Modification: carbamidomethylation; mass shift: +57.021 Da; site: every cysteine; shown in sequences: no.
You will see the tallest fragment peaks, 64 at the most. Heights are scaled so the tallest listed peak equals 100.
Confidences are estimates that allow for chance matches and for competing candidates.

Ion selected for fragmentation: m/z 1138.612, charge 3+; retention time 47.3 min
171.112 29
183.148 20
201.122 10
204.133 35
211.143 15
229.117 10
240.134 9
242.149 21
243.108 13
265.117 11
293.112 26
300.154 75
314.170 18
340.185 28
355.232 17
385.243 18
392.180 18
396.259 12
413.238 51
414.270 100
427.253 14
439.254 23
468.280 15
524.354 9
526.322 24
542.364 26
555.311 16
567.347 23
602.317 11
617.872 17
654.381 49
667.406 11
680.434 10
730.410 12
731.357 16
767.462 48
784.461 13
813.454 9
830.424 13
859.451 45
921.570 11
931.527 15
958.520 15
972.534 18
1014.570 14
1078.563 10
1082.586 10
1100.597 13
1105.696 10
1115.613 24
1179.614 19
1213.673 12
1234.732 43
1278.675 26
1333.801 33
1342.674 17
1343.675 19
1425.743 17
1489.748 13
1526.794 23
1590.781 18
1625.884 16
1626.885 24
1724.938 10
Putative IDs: {"VAEILQIKPIEVYEVVTFYTM[+15.9949]FNQKPIGK": "99%"}
Theoretical neutral mass: 3412.8356 Da
Bond coverage: 20 of 28
Taxon: Flavobacterium johnsoniae
Precursor neutral mass: 3412.814 Da
Residues the ladder does not order: V1-A2, K8-I10, Y13-E14, N23-Q24, P26-I27, G28-K29
Explained peaks: y2 204.13, y4 414.27, y5 542.36, y7 784.46, y8 931.53, y9 1078.56, y10 1179.61, y11 1342.67, y12 1489.75, y13 1590.78, b2 171.11, b3 300.15, b4 413.24, b5 526.32, b6 654.38, b7 767.46, b10 1105.70, b11 1234.73, b11(2+) 617.87, b12 1333.80, b12(2+) 667.41, b14(2+) 813.45, y4-18 396.26, y9-64 1014.57, y10-64 1115.61, y11-64 1278.68, y12-64 1425.74, y13-64 1526.79, y15-64 1724.94, a4 385.24, internal PI-28 183.15, internal VT 201.12, internal PI 211.14, internal EV 229.12, internal LQ 242.15, internal NQ 243.11, internal YT 265.12, internal YE 293.11, internal AEI 314.17, internal PIE 340.19, internal ILQ 355.23, internal EVY 392.18, internal AEIL 427.25, internal PIEV 439.25, internal KPIE 468.28, internal PIEVY 602.32, internal PIEVYE 731.36, y11 13C 1343.68

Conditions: Source organism: Flavobacterium johnsoniae UW101. The proteins underwent trypsin digestion. Instrument for these spectra: Orbitrap Fusion Lumos.